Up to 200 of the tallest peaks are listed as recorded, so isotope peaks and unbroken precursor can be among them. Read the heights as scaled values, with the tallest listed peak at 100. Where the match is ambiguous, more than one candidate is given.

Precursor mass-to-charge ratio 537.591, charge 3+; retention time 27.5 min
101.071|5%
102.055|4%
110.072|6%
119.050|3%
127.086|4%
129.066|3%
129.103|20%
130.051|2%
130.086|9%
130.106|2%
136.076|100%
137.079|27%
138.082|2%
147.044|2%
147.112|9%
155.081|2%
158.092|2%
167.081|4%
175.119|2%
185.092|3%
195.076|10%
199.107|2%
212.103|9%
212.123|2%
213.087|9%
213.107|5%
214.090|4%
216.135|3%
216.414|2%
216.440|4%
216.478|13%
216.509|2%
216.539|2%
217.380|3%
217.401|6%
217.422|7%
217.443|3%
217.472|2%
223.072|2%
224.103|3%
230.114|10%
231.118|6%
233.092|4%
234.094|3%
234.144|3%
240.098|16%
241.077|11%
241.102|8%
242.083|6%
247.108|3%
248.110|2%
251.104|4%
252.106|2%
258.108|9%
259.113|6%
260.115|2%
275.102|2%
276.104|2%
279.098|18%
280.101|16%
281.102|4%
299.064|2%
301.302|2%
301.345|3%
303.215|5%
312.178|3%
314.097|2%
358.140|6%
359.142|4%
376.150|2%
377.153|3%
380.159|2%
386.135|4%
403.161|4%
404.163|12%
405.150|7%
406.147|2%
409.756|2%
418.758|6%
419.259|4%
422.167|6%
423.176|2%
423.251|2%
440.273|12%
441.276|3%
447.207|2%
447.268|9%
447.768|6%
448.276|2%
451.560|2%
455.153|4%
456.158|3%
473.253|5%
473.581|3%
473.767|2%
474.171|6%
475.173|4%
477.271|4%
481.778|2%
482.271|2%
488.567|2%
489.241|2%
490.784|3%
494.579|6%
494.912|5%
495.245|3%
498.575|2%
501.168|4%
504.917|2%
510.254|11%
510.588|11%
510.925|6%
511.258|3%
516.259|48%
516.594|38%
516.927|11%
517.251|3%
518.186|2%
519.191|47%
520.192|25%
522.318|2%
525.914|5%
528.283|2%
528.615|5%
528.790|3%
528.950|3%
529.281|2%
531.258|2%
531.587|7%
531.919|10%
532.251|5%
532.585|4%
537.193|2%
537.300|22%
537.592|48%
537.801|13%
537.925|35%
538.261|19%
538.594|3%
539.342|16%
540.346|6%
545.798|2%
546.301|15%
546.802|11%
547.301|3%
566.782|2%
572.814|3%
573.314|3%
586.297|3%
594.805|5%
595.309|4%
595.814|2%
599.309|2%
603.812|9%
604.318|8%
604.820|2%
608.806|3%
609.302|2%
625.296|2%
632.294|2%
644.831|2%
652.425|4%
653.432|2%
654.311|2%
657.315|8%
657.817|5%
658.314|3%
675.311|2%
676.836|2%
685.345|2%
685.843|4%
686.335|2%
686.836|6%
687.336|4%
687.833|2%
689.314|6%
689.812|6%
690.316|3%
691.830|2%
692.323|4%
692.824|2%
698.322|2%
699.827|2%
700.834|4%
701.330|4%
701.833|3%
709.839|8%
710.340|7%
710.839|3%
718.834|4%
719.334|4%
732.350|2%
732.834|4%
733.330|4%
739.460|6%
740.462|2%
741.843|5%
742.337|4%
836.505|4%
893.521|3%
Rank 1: EERLAM[+15.9949]TREMNSK
Est. probability: 70%
Alternative assignments: EERLAMTREM[+15.9949]NSK, probability 20%
Species: Mus musculus
Measured neutral mass: 1609.751 Da
Peak identities (first sequence):
147.112  y1
234.144  y2
676.836  y11^2+
451.560  y11^3+
494.579  y12^3+
528.283  b4
599.309  b5
566.782  b9^2+
632.294  b10^2+
689.314  b11^2+
732.834  b12^2+
129.103  y1-18
130.086  y1-17
216.135  y2-18
732.350  y12-18^2+
241.077  b2-18
102.055  a1
516.259  precursor-64^3+
531.587  precursor-18^3+
531.919  precursor-17^3+
537.592  precursor^3+
130.106  y1-18 isotope
494.912  y12^3+ isotope
495.245  y12^3+ 2nd isotope
516.594  precursor-64^3+ isotope
516.927  precursor-64^3+ 2nd isotope
532.251  precursor-17^3+ isotope
532.585  precursor-17^3+ 2nd isotope
537.925  precursor^3+ isotope
538.261  precursor^3+ 2nd isotope
538.594  precursor^3+ 3rd isotope
689.812  b11^2+ isotope
690.316  b11^2+ 2nd isotope
733.330  b12^2+ isotope

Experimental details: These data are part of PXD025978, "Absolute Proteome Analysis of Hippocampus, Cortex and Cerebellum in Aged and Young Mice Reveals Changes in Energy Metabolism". The biological material was derived from Mus musculus. Experimental condition: strain: C57BL/10J; extract: SDS lysate, MED FASP LysC and trypsin digest. Enzymatic digestion was performed using trypsin. Peptides were fragmented with HCD and the spectra were recorded on Q Exactive HF.